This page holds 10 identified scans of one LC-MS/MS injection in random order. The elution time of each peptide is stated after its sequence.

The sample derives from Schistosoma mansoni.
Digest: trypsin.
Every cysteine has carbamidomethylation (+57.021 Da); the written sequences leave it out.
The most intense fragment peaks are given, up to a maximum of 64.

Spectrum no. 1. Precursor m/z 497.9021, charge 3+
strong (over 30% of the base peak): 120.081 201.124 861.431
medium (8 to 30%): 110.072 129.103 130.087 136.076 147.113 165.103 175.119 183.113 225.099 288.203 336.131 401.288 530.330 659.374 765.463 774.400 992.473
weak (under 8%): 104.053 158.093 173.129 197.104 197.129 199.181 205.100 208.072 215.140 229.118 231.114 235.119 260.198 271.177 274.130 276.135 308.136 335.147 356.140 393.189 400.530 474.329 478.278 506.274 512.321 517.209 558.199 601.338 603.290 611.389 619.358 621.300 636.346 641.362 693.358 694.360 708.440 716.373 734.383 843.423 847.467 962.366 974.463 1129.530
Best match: FQSHMSDEEIIR (prob. 99%)
Peak assignments:
120.08,Imm-F
861.43,y7
992.47,y8
110.07,Imm-H
288.20,y2
175.12,y1
401.29,y3
659.37,y5
530.33,y4
225.10,internal SH
774.40,y6
641.36,y5-H2O
104.05,Imm-M
974.46,y8-H2O
197.10,internal SH-CO
843.42,y7-H2O
356.14,internal SHM
271.18,y2-NH3
158.09,y1-NH3
512.32,y4-H2O
1129.53,y9
276.14,b2
962.37,b8
Eluted at 36.1 min

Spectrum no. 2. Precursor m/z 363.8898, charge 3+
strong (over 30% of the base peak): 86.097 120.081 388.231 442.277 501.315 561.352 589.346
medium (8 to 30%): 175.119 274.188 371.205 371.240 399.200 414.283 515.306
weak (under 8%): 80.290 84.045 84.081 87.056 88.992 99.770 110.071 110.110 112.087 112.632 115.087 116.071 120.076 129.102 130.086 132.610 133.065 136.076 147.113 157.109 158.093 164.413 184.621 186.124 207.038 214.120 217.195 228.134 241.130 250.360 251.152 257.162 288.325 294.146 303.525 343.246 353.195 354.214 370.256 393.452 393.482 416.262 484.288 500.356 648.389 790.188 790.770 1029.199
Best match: TRLAFLNVR (prob. 99%)
Peak assignments:
86.10,Imm-L/I
120.08,Imm-F
388.23,y3
589.35,b5
561.35,a5
442.28,b4
501.32,y4
175.12,y1
414.28,a4
371.24,b3
371.21,y3-NH3
274.19,y2
186.12,b3²⁺
241.13,b2-NH3
158.09,y1-NH3
343.25,a3
648.39,y5
87.06,Imm-N
112.09,Imm-R-NH3
484.29,y4-NH3
228.13,internal LN
257.16,y2-NH3
214.12,internal NV
354.21,b3-NH3
157.11,y1-H2O
Eluted at 45.3 min

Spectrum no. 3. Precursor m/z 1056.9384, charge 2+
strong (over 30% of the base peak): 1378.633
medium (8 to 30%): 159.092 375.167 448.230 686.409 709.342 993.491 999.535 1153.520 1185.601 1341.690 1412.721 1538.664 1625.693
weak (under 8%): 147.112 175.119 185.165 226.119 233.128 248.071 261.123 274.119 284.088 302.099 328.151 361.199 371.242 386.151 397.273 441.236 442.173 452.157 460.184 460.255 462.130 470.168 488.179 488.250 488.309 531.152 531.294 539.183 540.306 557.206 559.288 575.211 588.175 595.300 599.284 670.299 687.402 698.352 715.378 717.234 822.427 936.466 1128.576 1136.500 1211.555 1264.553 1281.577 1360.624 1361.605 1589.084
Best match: EGDWSCPQCGNINFSWR (prob. 99%)
Peak assignments:
1378.63,y11
1538.66,y12
1153.52,y9
993.49,y8
709.34,y5
159.09,Imm-W
1625.69,y13
448.23,y3
822.43,y6
1361.61,y11-NH3
595.30,y4
1281.58,y10
175.12,y1
226.12,internal PQ
470.17,b4-H2O
284.09,b3-H2O
936.47,y7
1264.55,y10-NH3
302.10,b3
460.18,a4
575.21,b5
386.15,internal CPQ
274.12,internal WS
717.23,b6-H2O
670.30,internal PQCGNI
488.18,b4
361.20,y2
1360.62,y11-H2O
1136.50,y9-NH3
248.07,internal SC
Probably co-isolated: IVPYNLAGVGEPSEPTELVK (2+), giving y1 147.11, y4 488.31, y6 686.41, y9 999.54, y10 1128.58, y11 1185.60, y13 1341.69, y14 1412.72
Eluted at 60.2 min

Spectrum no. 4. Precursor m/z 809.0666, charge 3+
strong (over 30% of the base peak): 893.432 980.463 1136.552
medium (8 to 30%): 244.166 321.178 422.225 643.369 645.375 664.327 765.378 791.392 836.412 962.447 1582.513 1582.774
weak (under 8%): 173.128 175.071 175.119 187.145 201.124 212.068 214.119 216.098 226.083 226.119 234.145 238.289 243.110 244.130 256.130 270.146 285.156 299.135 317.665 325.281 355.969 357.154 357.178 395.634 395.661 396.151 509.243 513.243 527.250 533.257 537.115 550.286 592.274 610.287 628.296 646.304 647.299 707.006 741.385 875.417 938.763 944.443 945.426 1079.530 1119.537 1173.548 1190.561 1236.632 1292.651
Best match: LSSSSTTLNNQGVGVSGATNQTSSK (prob. 99%)
Peak assignments:
980.46,y10
1136.55,y12
893.43,y9
765.38,y7
664.33,b7
422.23,y4
836.41,y8
962.45,y10-H2O
321.18,y3
550.29,y5
646.30,b7-H2O
1292.65,y14
201.12,b2
270.15,b3-H2O
1079.53,y11
1190.56,b12
1119.54,y12-NH3
875.42,y9-H2O
1173.55,b12-NH3
234.15,y2
173.13,a2
357.18,b4-H2O
533.26,y5-NH3
244.13,internal GVS
243.11,internal NQ
216.10,internal TN
357.15,internal NNQ
285.16,internal QGV
175.07,internal SS
214.12,internal GVG
647.30,y6-NH3
226.12,internal GVS-H2O
Eluted at 33.4 min

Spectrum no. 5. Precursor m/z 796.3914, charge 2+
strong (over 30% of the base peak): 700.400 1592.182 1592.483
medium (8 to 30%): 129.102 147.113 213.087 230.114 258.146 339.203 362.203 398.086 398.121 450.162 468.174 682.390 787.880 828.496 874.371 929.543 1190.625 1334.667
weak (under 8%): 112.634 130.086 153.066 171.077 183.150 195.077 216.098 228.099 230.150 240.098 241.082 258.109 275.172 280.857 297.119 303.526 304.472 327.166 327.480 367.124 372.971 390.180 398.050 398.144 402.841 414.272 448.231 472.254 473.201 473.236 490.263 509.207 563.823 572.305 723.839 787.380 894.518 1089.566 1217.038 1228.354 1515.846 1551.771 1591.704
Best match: QEGSTCTKPIQSQK (prob. 99%)
Peak assignments:
700.40,y6
787.88,precursor-NH3²⁺
362.20,y3
1334.67,y12
129.10,y1-H2O
929.54,y8
1190.63,y10
339.20,internal PIQ
828.50,y7
147.11,y1
874.37,b8-H2O
230.11,a2
258.15,y2-NH3
682.39,y6-H2O
490.26,y4
241.08,b2-NH3
787.38,precursor-H2O²⁺
130.09,y1-NH3
473.24,y4-NH3
1089.57,y9
297.12,b3-H2O
240.10,b2-H2O
216.10,internal QS
472.25,y4-H2O
258.11,b2
390.18,internal CTK
275.17,y2
230.15,internal TK
Eluted at 15.9 min

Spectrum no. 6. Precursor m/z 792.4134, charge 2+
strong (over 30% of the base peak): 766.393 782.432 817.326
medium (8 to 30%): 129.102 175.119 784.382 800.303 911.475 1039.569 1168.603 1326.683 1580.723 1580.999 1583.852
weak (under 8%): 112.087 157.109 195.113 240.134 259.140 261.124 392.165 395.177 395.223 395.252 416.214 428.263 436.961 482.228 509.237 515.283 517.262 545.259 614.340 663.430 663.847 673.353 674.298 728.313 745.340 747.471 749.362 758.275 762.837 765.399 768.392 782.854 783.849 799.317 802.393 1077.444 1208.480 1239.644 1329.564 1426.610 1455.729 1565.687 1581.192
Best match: KESAEKEPAWGPVR (prob. 99%)
Peak assignments:
782.43,y7
911.48,y8
1039.57,y9
175.12,y1
1326.68,y12
1168.60,y10
784.38,b7-H2O
1239.64,y11
240.13,b2-H2O
545.26,b5
157.11,y1-H2O
614.34,y5
673.35,b6
428.26,y4
663.85,y12²⁺
1455.73,y13
802.39,b7
517.26,a5
112.09,Imm-R-NH3
416.21,b4
765.40,y7-NH3
Probably co-isolated: RPSSNCDPYMVTR (2+), giving y6 766.39, b7 817.33, b9 1077.44, b10 1208.48, y11 1329.56, y12 1426.61
Eluted at 27.9 min

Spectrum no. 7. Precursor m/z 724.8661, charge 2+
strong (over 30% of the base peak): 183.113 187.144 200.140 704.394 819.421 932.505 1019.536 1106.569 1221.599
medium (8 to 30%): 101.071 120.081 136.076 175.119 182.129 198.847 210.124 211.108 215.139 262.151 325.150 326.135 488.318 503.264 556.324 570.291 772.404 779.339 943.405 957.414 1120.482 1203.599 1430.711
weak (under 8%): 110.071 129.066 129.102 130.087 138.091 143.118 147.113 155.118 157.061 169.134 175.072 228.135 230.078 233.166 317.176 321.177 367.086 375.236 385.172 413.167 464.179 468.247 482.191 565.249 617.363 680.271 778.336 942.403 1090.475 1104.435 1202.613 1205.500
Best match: QVDSSLDSELLSR (prob. 99%)
Peak assignments:
1221.60,y11
819.42,y7
704.39,y6
1019.54,y9
1106.57,y10
932.51,y8
200.14,a2
326.14,b3-NH3
943.41,b9-H2O
175.12,y1
211.11,b2-NH3
262.15,y2
101.07,a1
488.32,y4
210.12,b2-H2O
325.15,b3-H2O
228.14,b2
375.24,y3
617.36,y5
175.07,internal SS
413.17,b4-NH3
157.06,internal SS-H2O
Probably co-isolated: TLLYTDDSAFSSK (2+), giving y1 147.11, b2 215.14, y3 321.18, y4 468.25, y9 957.41, y10 1120.48
Eluted at 48.6 min

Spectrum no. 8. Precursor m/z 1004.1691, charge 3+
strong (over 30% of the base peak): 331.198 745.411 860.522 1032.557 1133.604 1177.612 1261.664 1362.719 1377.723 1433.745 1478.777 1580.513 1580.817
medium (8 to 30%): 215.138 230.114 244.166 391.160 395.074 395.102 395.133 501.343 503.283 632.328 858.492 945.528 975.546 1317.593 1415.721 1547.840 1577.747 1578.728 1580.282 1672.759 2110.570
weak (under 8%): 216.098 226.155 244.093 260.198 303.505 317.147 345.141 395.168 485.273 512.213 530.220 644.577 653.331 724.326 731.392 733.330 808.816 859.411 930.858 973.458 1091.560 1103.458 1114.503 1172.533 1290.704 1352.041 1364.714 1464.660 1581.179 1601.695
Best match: ITSQKGDENTNEFIATQTSSILETASPK (prob. 99%)
Peak assignments:
1133.60,y11
1032.56,y10
1433.75,y14
1362.72,y13
1261.66,y12
331.20,y3
745.41,y7
503.28,y5
244.17,y2
632.33,y6
1317.59,b12
945.53,y9
215.14,b2
858.49,y8
230.11,internal TQ
1577.75,b14
391.16,internal NEF
244.09,internal EN
1464.66,b13
216.10,internal SQ
973.46,b9
859.41,b8
724.33,b13-NH3²⁺
345.14,internal ENT
485.27,y5-H2O
226.16,y2-H2O
317.15,internal TSQ
Eluted at 56.7 min

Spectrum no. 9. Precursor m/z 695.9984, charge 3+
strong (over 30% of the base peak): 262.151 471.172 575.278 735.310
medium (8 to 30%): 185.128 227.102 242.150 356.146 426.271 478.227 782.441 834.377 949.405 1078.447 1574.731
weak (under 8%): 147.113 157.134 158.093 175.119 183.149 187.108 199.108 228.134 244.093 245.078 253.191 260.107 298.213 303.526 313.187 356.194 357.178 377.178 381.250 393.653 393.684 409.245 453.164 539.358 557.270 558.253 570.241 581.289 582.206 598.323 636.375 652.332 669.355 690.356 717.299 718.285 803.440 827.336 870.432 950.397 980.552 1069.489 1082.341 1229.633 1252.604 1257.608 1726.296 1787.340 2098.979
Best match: LALQLNEPEEDVCPTDSR (prob. 99%)
Peak assignments:
575.28,y5
735.31,y6
262.15,y2
471.17,internal PEED
782.44,b7
834.38,y7
949.41,y8
426.27,b4
242.15,internal LQ
185.13,b2
1078.45,y9
227.10,internal EP
478.23,y4
356.15,internal EPE
199.11,internal PT
175.12,y1
313.19,internal ALQ
1252.60,b11
298.21,b3
158.09,y1-NH3
157.13,a2
718.29,y6-NH3
377.18,y3
245.08,internal ED
557.27,y5-H2O
244.09,internal NE
539.36,b5
636.38,b6-NH3
558.25,y5-NH3
357.18,internal LNE
717.30,y12²⁺
570.24,internal PEEDV
356.19,internal QLN
409.25,b4-NH3
228.13,internal LN
260.11,internal VC
Eluted at 52.1 min

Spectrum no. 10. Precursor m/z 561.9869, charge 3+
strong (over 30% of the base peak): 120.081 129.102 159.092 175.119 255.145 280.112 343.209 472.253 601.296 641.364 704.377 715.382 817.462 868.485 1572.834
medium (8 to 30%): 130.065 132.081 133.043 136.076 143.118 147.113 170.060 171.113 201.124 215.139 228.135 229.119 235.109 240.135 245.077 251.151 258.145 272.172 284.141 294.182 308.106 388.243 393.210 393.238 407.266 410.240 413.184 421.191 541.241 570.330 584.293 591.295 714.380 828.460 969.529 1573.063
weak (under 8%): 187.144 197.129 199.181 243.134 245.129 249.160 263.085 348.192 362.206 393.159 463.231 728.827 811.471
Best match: EKAVSSLTGGIAYLFK (prob. 90%)
Peak assignments:
129.10,y1-H2O
120.08,Imm-F
641.36,y5
868.49,y8
136.08,Imm-Y
570.33,y4
294.18,y2
240.14,b2-H2O
147.11,y1
407.27,y3
969.53,y9
410.24,b4-H2O
258.15,b2
811.47,y7
Probably co-isolated: WKPWEQLIEEAPR (3+), giving y1 175.12, y2 272.17, y3 343.21, y4 472.25, y5 601.30, y6 714.38
Eluted at 62.7 min